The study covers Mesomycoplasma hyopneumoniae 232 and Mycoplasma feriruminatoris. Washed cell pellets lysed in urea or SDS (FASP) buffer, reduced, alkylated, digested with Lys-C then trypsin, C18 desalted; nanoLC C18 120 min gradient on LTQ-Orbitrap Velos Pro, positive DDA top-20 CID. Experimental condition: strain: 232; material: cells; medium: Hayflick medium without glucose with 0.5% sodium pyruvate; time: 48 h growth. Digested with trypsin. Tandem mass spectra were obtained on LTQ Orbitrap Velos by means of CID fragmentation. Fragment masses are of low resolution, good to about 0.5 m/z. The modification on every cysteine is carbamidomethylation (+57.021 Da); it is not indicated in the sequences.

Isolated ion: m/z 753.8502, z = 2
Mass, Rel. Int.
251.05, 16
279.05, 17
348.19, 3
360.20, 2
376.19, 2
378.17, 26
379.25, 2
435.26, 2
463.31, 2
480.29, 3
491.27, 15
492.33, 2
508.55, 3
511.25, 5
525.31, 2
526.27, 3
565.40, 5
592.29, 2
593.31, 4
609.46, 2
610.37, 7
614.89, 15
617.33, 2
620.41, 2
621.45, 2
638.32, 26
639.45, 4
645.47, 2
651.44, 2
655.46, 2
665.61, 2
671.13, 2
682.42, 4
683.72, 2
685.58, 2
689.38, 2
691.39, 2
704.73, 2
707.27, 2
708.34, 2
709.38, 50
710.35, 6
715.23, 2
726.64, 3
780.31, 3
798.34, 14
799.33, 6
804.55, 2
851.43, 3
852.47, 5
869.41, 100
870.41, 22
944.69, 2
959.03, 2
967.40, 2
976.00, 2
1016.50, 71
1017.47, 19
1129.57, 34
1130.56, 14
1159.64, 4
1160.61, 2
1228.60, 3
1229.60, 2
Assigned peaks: 348.19 is y4, 511.25 is y5 +Y, 709.38 is y7 +PT, 869.41 is y8 +C, 435.26 is y8++, 1016.50 is y9 +F, 1129.57 is y10 +L, 565.40 is y10++, 614.89 is y11++ +V, 279.05 is b2 +DY, 378.17 is b3 +V, 491.27 is b4 +L, 638.32 is b5 +F, 798.34 is b6 +C, 1159.64 is b9 +PTY, 691.39 is y7-H2O, 851.43 is y8-H2O, 360.20 is b3-H2O, 620.41 is b5-H2O, 780.31 is b6-H2O, 251.05 is a2, 463.31 is a4, 610.37 is a5, 379.25 is b3 isotope, 492.33 is b4 isotope, 639.45 is b5 isotope, 710.35 is y7 isotope, 799.33 is b6 isotope, 870.41 is y8 isotope, 1017.47 is y9 isotope, 1130.56 is y10 isotope, 1160.61 is b9 isotope
What it could be:
1. DYVLFCPTYSGGK 0.99
Calculated monoisotopic mass: 1505.6861 Da
Bonds covered: 7 of 12
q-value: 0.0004
Species: Mesomycoplasma hyopneumoniae
Neutral mass: 1505.686 Da